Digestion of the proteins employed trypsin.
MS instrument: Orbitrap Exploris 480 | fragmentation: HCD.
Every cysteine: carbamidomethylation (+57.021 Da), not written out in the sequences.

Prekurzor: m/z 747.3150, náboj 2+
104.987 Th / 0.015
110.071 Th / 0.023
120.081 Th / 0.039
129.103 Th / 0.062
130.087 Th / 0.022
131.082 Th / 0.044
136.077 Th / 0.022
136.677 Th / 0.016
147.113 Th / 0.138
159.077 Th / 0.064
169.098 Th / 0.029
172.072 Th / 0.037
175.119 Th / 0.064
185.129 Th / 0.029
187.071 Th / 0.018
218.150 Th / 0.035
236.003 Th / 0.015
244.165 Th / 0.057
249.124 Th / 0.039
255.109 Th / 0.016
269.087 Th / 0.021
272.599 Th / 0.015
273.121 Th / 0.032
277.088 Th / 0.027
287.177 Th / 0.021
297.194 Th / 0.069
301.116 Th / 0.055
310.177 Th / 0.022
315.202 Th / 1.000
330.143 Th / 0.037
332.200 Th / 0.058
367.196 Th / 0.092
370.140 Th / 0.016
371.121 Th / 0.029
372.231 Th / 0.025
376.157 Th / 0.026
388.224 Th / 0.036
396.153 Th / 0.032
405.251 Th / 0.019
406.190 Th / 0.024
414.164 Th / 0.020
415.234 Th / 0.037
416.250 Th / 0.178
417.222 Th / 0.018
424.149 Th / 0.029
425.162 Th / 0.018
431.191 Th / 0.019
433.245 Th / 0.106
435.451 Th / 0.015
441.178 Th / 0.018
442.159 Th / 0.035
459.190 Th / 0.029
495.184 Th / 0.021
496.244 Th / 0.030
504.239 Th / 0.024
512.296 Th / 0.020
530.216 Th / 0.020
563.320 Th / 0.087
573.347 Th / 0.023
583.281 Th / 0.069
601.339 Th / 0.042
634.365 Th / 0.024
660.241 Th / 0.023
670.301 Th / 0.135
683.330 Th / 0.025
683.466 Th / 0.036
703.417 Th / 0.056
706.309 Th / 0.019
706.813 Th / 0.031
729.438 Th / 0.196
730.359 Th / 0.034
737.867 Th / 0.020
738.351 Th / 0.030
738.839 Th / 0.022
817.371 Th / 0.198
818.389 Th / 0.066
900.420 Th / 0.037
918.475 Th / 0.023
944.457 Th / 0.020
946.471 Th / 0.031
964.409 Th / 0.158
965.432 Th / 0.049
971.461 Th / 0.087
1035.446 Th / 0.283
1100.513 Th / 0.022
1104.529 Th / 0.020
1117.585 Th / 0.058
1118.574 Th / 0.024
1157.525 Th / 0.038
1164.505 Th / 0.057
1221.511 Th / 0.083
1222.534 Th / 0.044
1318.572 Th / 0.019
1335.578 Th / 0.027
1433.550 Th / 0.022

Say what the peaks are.
ion	m/z
y1 +K	147.113
y2 +Y	310.177
y3 +G	367.196
y4 +E	496.244
y5 +S	583.281
y6 +S	670.301
y7 +F	817.371
y8 +M(ox)	964.409
y9 +A	1035.446
y10 +E	1164.505
y11 +G	1221.511
y12 +N	1335.578
b2 +AS	159.077
b3 +N	273.121
b4 +G	330.143
b5 +E	459.190
b6 +A	530.216
y1-H2O	129.103
y1-NH3	130.087
b3-H2O	255.109
b5-H2O	441.178
b5-NH3	442.159
b7-NH3	660.241
a2	131.082
a5	431.191
int NGE	301.116
imm F	120.081
imm Y	136.077

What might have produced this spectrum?
ASNGEAM(ox)FSSEGYK
Est. probability: 0.99

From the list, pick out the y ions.
y1, y2, y3, y4, y5, y6, y7, y8, y9, y10, y11 and y12.